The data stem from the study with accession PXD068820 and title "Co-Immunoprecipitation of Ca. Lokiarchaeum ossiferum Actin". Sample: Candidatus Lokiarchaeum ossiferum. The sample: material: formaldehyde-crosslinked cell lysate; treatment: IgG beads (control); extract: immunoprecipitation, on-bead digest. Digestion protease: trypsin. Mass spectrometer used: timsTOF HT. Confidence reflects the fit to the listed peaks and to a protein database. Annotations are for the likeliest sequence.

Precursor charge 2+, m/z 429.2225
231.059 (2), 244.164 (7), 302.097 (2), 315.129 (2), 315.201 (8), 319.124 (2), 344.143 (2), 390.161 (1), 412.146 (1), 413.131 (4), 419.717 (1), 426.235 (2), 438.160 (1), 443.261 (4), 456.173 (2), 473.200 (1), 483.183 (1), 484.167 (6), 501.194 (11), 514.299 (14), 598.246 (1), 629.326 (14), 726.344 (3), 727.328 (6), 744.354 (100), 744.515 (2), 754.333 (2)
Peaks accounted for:
- N(+0.98)D internal, 231.059
- y2, 244.164
- N(+0.98)DA internal, 302.097
- DAQ internal, 315.129
- y3, 315.201
- b3, 344.143
- y4-NH3, 426.235
- y4, 443.261
- y5, 514.299
- y6, 629.326
- y7-H2O, 726.344
- y7-NH3, 727.328
- y7, 744.354
Call: LN(+0.98)DAQAPK, probability 0.99
Elemental formula: C36H60N10O14
Calculated monoisotopic mass: 856.4290 Da
Mass error: +1.6 ppm
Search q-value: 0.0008
Source protein: Immunoglobulin G-binding protein A (spa, P38507)
Protein's organism: Staphylococcus aureus
Observed mass: 856.430 Da
Order not shown by the fragments: P7-K8